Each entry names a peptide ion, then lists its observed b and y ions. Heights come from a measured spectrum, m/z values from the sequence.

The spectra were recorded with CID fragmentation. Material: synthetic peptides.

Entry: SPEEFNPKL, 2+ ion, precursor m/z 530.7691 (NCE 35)
```text
185.092   0.250 b2
260.197   0.100 y2
314.135   0.080 b3
357.250   0.270 y3
374.205   0.010 y6++
438.727   0.710 y7++
443.177   0.190 b4
465.222   1.000 b8++
471.293   0.160 y4
487.253   0.590 y8++
590.246   0.090 b5
618.361   0.240 y5
704.289   0.200 b6
747.404   0.200 y6
801.341   0.150 b7
876.446   0.550 y7
929.436   0.140 b8
```

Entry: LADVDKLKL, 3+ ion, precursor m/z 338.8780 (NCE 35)
```text
132.102   0.020 y1
185.128   0.070 b2
187.144   0.020 y3++
251.192   0.030 y4++
300.155   0.030 b3
358.239   0.110 y6++
373.281   0.020 y3
415.753   0.460 y7++
442.266   0.060 b8++
451.271   1.000 y8++
501.376   0.010 y4
616.403   0.020 y5
```

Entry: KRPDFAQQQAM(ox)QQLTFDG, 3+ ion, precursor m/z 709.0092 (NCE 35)
```text
249.145   0.030 b4++
285.203   0.020 b2
338.135   0.090 y3
358.198   0.020 b6++
422.227   0.090 b7++
439.182   0.080 y4
486.257   0.110 b8++
497.283   0.050 b4
550.286   0.110 b9++
552.266   0.060 y5
585.804   0.150 b10++
644.352   0.060 b5
659.322   0.130 b11++
680.325   0.050 y6
715.389   0.030 b6
723.351   0.050 b12++
787.381   0.280 b13++
808.384   0.050 y7
843.923   0.970 b14++
894.446   1.000 b15++
955.419   0.050 y8
967.981   0.920 b16++
971.506   0.020 b8
998.963   0.030 y17++
1025.494   0.030 b17++
1026.456   0.060 y9
1154.515   0.030 y10
1282.573   0.030 y11
```

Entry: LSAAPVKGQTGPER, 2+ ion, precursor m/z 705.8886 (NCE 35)
```text
272.160   0.149 b3
343.198   0.106 b4
362.721   0.021 b8++
401.214   0.064 y3
426.751   0.085 b9++
436.733   0.213 y8++
458.236   0.128 y4
477.274   0.043 b10++
486.267   0.170 y9++
534.793   0.936 y10++
539.319   0.085 b6
559.283   0.192 y5
570.312   0.383 y11++
605.831   0.277 y12++
618.833   0.085 b13++
649.347   0.362 y13++
667.414   0.149 b7
687.342   0.298 y6
724.435   0.043 b8
744.363   0.681 y7
852.494   0.064 b9
872.458   0.319 y8
953.541   0.085 b10
971.527   0.170 y9
1068.580   1.000 y10
1139.617   0.277 y11
1210.654   0.021 y12
1236.658   0.106 b13
```

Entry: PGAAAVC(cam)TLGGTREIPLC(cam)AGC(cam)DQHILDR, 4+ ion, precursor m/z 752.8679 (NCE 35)
```text
226.119   0.080 b3
290.146   0.040 y2
297.156   0.120 b4
327.190   0.020 y5++
368.193   0.210 b5
391.219   0.030 y6++
403.230   0.150 y3
448.733   0.030 y7++
467.261   0.120 b6
516.314   0.150 y4
518.910   0.060 y13+++
556.605   0.020 y14+++
557.259   0.090 y9++
592.777   0.140 y10++
599.619   0.020 y15+++
606.811   0.040 b13++
627.292   0.040 b7
653.373   0.190 y5
671.333   0.260 b14++
672.793   0.110 y11++
685.335   0.050 y17+++
704.342   0.140 y18+++
723.349   0.290 y19+++
728.340   0.430 b8
729.335   0.050 y12++
776.401   0.050 b16++
777.861   0.620 y13++
781.432   0.090 y6
794.727   0.160 y21+++
831.719   0.240 b24+++
832.943   0.090 b17++
834.403   0.090 y14++
841.424   0.070 b9
848.070   1.000 y22+++
869.414   0.120 b25+++
881.093   0.890 y23+++
896.458   0.080 y7
898.445   0.140 b10
904.772   0.880 y24+++
907.109   0.090 b26+++
912.958   0.120 b18++
928.451   0.460 y25+++
945.451   0.380 b27+++
948.477   0.060 b19++
952.130   0.530 y26+++
955.467   0.030 b11
971.137   0.730 y27+++
976.975   0.030 y16++
1027.499   0.020 y17++
1056.010   0.040 y18++
1056.514   0.130 b12
1057.003   0.060 b21++
1084.520   0.200 y19++
1113.511   0.140 y9
1114.516   0.220 b22++
1141.062   0.080 y20++
1178.546   0.020 b23++
1184.548   0.120 y10
1191.586   0.130 y21++
1212.615   0.020 b13
1271.602   0.110 y22++
1321.136   0.010 y23++
1341.658   0.020 b14
1344.578   0.040 y11
1454.742   0.050 b15
1456.202   0.010 y27++
1457.662   0.020 y12
1554.715   0.040 y13
```

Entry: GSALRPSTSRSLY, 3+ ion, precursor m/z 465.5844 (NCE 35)
```text
145.061   0.046 b2
182.081   0.057 y1
216.098   0.023 b3
243.145   0.023 b5++
329.182   0.023 b4
335.188   0.023 b7++
363.693   0.011 y6++
385.711   0.023 b8++
429.227   0.011 b9++
455.735   0.069 y8++
485.283   0.034 b5
507.278   0.011 b10++
533.786   0.184 y9++
538.298   0.023 y4
550.794   0.023 b11++
582.336   0.023 b6
590.328   0.494 y10++
607.336   0.184 b12++
625.330   1.000 y5
910.463   0.023 y8
```

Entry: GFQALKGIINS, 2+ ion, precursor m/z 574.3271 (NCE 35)
```text
220.093   0.028 y2
333.156   0.042 b3
404.193   0.028 b4
503.282   0.042 y5
517.277   0.578 b5
521.806   0.155 b10++
545.816   1.000 y10++
631.377   0.028 y6
645.372   0.028 b6
744.461   0.028 y7
815.499   0.127 y8
928.561   0.099 b9
```